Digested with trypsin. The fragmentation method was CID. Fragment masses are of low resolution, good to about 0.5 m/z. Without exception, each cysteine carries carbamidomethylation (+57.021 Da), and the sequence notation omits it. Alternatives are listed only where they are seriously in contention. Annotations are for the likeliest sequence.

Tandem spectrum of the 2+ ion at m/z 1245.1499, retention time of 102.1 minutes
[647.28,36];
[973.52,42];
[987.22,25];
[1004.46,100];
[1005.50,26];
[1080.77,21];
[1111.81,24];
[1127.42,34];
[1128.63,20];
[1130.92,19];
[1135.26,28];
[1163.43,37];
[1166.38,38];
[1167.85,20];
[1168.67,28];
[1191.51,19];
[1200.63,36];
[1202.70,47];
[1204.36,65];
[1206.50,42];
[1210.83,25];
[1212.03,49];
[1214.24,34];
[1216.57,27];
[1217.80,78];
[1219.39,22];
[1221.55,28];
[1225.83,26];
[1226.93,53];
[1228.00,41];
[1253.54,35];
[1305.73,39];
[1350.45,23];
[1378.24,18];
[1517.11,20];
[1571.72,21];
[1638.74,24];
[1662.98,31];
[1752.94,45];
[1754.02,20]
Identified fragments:
ion	m/z
y6	647.28
y9 +PFI	1004.46
y11 +SL	1204.36
y12 +T	1305.73
y9 iso1	1005.50
Candidate: VGAEASLEQWITSLPFITVGENK [low, 60%]
Measured neutral mass: 2488.285 Da